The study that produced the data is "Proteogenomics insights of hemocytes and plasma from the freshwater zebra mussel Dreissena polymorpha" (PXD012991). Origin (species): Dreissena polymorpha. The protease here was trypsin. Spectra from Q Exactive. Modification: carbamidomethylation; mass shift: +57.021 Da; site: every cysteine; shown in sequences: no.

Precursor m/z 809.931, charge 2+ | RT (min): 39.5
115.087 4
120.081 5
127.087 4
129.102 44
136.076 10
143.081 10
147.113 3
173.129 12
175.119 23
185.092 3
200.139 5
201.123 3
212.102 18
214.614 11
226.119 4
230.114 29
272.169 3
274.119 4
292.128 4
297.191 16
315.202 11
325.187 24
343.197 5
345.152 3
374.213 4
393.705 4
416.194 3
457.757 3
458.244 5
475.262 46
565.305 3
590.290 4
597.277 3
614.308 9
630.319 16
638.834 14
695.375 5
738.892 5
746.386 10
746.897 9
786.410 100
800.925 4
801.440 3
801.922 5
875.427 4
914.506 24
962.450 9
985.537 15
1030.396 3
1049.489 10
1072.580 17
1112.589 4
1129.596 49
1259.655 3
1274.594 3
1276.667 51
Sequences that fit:
1. AASIFGSAKPVDTAQR | 0.99
Formula: C70H115N21O23
Calculated monoisotopic mass: 1617.8475 Da
Bonds covered: 12 of 15
From protein: RRM domain-containing protein (DPMN_076466, A0A9D4BQJ2)
Organism: Dreissena polymorpha
Precursor neutral mass: 1617.847 Da
Order not shown by the fragments: P10-V11, A14-Q15
Assigned peaks: 175.119: y1, 374.213: y3, 475.262: y4, 590.290: y5, 786.410: y7, 914.506: y8, 457.757: y8^2, 985.537: y9, 1072.580: y10, 1129.596: y11, 565.305: y11^2, 1276.667: y12, 638.834: y12^2, 695.375: y13^2, 738.892: y14^2, 143.081: b2, 230.114: b3, 343.197: b4, 630.319: y12-NH3^2, 212.102: b3-H2O, 325.187: b4-H2O, 115.087: a2, 315.202: a4, 800.925: prec-H2O^2, 173.129: internal SI-CO, 200.139: internal AK, 201.123: internal SI, 274.119: internal FGS-H2O, 292.128: internal FGS, 297.191: internal AKP, 120.081: imm. F